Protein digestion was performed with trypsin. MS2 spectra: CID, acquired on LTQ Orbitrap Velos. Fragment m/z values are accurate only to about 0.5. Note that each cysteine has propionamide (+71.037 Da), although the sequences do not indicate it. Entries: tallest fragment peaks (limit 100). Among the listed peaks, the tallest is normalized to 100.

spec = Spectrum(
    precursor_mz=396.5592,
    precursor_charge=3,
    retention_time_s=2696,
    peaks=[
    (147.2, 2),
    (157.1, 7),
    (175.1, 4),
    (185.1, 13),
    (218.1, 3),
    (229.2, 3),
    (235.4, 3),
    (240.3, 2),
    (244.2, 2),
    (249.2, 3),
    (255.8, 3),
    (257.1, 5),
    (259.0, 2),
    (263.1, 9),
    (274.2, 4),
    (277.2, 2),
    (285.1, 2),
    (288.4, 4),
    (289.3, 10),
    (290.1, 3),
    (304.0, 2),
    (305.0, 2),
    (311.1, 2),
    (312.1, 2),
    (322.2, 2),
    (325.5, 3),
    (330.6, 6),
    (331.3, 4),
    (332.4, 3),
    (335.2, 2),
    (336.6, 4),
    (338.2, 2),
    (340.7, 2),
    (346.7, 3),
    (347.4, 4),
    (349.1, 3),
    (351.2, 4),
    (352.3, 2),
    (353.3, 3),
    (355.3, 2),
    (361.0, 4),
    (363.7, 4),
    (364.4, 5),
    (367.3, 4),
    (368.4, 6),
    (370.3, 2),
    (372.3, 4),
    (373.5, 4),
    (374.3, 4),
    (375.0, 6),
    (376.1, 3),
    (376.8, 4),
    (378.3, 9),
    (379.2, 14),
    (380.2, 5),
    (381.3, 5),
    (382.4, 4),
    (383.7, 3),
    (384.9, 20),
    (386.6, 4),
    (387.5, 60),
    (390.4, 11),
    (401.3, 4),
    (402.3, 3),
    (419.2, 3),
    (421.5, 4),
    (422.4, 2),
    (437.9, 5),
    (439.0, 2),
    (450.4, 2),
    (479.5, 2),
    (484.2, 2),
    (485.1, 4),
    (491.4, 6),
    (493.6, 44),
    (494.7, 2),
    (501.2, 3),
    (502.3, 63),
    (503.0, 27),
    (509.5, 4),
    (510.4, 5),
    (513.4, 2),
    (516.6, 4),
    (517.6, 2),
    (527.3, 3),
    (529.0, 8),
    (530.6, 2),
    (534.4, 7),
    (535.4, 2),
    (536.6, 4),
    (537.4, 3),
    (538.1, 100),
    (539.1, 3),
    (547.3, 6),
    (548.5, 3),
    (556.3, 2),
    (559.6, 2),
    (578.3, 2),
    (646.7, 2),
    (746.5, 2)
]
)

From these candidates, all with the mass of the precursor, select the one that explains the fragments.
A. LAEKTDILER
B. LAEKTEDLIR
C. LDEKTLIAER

B, i.e. LAEKTEDLIR. b and y ions matched to peaks: 10 for A, 13 for B and 7 for C.

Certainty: confident
Assigned peaks: 538.1 = y9(2+) | 502.3 = y8(2+) | 185.1 = b2 | 263.1 = b5-18(2+) | 529.0 = y9-18(2+) | 175.1 = y1 | 401.3 = y3 | 746.5 = y6